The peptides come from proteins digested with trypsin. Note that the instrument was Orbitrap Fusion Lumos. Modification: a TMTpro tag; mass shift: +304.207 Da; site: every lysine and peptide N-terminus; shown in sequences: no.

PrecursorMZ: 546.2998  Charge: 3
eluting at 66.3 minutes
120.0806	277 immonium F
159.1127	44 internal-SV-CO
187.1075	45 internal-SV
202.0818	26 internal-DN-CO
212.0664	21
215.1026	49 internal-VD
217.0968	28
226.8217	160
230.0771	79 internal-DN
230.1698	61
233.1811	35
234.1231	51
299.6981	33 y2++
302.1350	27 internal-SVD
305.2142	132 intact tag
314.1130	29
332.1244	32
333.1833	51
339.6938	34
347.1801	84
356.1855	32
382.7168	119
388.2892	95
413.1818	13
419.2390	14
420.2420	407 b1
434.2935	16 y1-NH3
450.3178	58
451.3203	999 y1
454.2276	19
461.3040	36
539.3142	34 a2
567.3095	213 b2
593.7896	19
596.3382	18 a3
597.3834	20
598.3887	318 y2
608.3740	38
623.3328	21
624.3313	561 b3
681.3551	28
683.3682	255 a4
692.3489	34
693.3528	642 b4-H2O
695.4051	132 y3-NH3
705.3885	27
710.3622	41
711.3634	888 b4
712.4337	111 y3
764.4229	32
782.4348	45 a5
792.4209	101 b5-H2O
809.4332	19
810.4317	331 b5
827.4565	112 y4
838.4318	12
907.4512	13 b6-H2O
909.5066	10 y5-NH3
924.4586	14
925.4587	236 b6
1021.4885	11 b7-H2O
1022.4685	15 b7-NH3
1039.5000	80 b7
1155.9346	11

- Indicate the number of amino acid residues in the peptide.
  A total of 9 residues.

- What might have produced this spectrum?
  DFGSVDNFK [99%]

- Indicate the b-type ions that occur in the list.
  b1, b2, b3, b4, b5, b6 and b7.

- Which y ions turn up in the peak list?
  y1, y2, y3 and y4.

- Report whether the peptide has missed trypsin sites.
  None.

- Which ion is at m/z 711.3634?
  The signal at m/z 711.3634 corresponds to b4, namely the first 4 residues (DFGS), charge 1+.